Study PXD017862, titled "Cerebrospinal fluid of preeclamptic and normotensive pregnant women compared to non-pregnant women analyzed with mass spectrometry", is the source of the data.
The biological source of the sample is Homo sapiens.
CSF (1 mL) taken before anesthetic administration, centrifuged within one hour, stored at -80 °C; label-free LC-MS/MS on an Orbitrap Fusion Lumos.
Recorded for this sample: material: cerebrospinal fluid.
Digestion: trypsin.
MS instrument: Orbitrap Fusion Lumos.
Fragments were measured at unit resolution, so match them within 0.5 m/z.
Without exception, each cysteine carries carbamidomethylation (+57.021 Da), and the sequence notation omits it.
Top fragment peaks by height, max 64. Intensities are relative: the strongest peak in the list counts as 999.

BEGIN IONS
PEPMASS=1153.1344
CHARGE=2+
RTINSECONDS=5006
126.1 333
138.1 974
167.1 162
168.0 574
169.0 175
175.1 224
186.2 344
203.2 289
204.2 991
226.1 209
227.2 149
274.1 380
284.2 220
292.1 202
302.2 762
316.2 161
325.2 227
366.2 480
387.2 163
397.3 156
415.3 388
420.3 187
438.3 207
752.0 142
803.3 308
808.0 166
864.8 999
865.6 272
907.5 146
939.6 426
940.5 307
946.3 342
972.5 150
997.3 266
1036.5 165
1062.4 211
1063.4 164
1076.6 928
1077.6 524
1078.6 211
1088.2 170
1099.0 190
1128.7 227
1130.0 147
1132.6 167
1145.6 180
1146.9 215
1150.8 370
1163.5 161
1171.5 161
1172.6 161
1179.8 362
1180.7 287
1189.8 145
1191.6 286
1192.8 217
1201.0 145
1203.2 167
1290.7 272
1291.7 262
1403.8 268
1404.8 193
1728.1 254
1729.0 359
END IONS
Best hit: MAVLYPQVIVDHPFFFLIR, firm, 99%
PTMs: none | Molecular formula: C114H169N25O24S | Theoretical neutral mass: 2304.2493 Da | Precursor mass error: +2.1 ppm | Intensity explained: 44% | Bond coverage: 10 of 18 | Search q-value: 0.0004 | Protein: Neuroserpin (SERPINI1, Q99574) | Precursor neutral mass: 2304.254 Da
Fragment matches: 939.6 = y7 | 1076.6 = y8 | 1191.6 = y9 | 1290.7 = y10 | 1403.8 = y11 | 752.0 = y12 2+ | 1728.1 = y14 | 864.8 = y14 2+ | 946.3 = y15 2+ | 203.2 = b2 | 302.2 = b3 | 415.3 = b4 | 803.3 = b7 | 284.2 = b3-H2O | 397.3 = b4-H2O | 274.1 = a3 | 387.2 = a4 | 175.1 = y1 or a2 | 940.5 = y7 13C | 1077.6 = y8 13C | 1192.8 = y9 13C | 1291.7 = y10 13C | 1404.8 = y11 13C